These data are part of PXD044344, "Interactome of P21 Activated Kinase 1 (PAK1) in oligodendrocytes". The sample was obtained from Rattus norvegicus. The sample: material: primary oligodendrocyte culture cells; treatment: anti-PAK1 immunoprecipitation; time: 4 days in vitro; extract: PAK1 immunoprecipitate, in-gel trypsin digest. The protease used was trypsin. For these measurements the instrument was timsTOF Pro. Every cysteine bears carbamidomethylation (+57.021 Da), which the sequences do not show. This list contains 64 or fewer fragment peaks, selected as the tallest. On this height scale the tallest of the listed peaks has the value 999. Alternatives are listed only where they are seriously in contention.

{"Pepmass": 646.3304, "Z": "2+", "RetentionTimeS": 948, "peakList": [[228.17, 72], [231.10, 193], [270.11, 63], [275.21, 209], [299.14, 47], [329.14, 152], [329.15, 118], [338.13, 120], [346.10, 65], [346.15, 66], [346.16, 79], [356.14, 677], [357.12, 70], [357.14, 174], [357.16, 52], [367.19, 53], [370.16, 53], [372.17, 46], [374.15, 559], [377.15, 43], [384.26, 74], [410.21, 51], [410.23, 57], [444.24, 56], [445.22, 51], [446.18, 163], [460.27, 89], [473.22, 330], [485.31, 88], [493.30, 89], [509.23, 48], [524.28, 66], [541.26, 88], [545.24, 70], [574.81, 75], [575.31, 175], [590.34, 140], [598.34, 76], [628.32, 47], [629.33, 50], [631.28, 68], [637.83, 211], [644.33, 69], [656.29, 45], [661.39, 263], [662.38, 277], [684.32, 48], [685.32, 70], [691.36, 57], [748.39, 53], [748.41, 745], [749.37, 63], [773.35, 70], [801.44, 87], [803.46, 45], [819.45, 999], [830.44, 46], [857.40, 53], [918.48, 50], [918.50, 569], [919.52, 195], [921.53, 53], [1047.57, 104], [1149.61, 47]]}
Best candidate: (ac)-TTEVASASEVKK
P(correct): 0.99
Alternatives: none in contention
Mods: acetylation on the N-terminus | Calculated monoisotopic mass: 1290.6667 Da | Error: -15.8 ppm | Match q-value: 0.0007 | Source protein: Erythrocyte membrane protein band 4.1-like 2 (Epb41l2, A0A0G2K162) | Organism: Rattus norvegicus | Precursor neutral mass: 1290.646 Da
Fragment matches: y8 819.45, y7 748.41, b3-H2O 356.14, y9 918.50, b3 374.15, b4 473.22, y6 661.39, precursor-NH3++ 637.83, y2 275.21, int(TE) 231.10, y5 590.34, y10 1047.57, y4-H2O 485.31, y8-H2O 801.44, a3 346.16, y11++ 574.81, int(VK) 228.17, b6 631.28, y10++ 524.28, y8++ 410.23, int(SEVK) 444.24, b7-H2O 684.32